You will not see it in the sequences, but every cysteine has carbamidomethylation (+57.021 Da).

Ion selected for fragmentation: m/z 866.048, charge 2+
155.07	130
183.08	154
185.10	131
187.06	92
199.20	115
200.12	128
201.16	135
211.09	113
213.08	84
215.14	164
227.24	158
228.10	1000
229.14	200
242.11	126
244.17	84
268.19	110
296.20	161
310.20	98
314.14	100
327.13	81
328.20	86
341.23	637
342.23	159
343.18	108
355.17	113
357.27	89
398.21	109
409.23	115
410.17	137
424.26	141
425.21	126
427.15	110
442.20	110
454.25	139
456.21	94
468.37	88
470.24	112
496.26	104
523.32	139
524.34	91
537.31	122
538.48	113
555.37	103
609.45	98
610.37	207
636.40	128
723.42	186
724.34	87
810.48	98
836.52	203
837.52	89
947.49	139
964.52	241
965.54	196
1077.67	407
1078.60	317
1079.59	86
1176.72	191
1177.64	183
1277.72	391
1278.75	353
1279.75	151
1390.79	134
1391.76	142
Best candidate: LNLLTVIQLLNEVLK(+8.01), probability 99%
Modifications: a heavy SILAC label on K15 | Monoisotopic mass: 1730.0797 Da | Cleavages seen: 12 of 14 | Protein: HAUS augmin-like complex subunit 6 (HAUS6, Q7Z4H7) | Location: 302-316 | Measured neutral mass: 1730.081 Da | Order not fixed by the main ion series: L1-N2, E12-V13
Ion assignments: 155.07 is y1 | 200.12 is a2 | 211.09 is b2-NH3 | 228.10 is b2 | 268.19 is y2 | 341.23 is b3 | 454.25 is b4 | 496.26 is y4 | 537.31 is b5-H2O | 555.37 is b5 | 610.37 is y5 | 636.40 is b6-H2O | 723.42 is y6 | 724.34 is y6 isotope | 836.52 is y7 | 837.52 is y7 isotope | 947.49 is y8-NH3 | 964.52 is y8 | 1077.67 is y9 | 1078.60 is y9 isotope | 1176.72 is y10 | 1277.72 is y11 | 1278.75 is y11 isotope | 1390.79 is y12 | 1391.76 is y12 isotope

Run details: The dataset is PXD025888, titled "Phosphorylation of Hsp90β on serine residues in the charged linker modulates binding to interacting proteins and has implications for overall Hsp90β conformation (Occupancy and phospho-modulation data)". The origin of the sample is Homo sapiens. Analysis was carried out on Orbitrap Fusion. The fragment scans are low resolution (about ±0.5 m/z).